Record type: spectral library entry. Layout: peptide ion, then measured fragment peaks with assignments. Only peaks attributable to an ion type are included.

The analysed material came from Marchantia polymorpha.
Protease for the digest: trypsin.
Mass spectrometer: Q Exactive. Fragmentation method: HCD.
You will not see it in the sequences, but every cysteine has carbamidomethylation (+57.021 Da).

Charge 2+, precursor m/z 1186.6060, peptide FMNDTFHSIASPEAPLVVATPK
110.072 35 immonium H
120.081 43 immonium F
129.103 89 y(1)-18
130.087 16 y(1)-17
147.113 37 y(1)
226.155 23 y(2)-18
244.166 100 y(2)
282.182 17 internal APL
298.140 20 internal PEA
310.214 26 internal PLV
345.214 37 y(3)
416.256 18 y(4)
515.320 23 y(5)
614.380 14 y(6)
766.334 15 b(14)-17^2
879.907 22 b(16)^2
893.362 30 b(7)
980.392 30 b(8)
1075.459 17 b(9)-18
1093.466 40 b(9)
1121.639 45 y(11)
1164.501 24 b(10)
1178.090 50 precursor-17^2
1208.674 26 y(12)
1234.528 24 b(11)-17
1251.552 26 b(11)
1279.720 29 y(13)
1392.812 24 y(14)
1548.661 20 b(14)
Estimated confidence: 0.99

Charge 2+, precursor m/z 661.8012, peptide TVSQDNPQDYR
101.072 13 immonium Q
112.088 3 immonium R-17
136.076 4 immonium Y
158.093 4 y(1)-17
173.129 100 a(2)
175.120 13 y(1)
201.124 31 b(2)
216.098 21 internal SQ
331.128 10 internal SQD
338.182 35 y(2)
339.665 5 y(5)^2
445.169 4 internal SQDN
678.322 38 y(5)
792.362 18 y(6)
907.393 20 y(7)
1122.489 40 y(9)
Estimated confidence: 0.99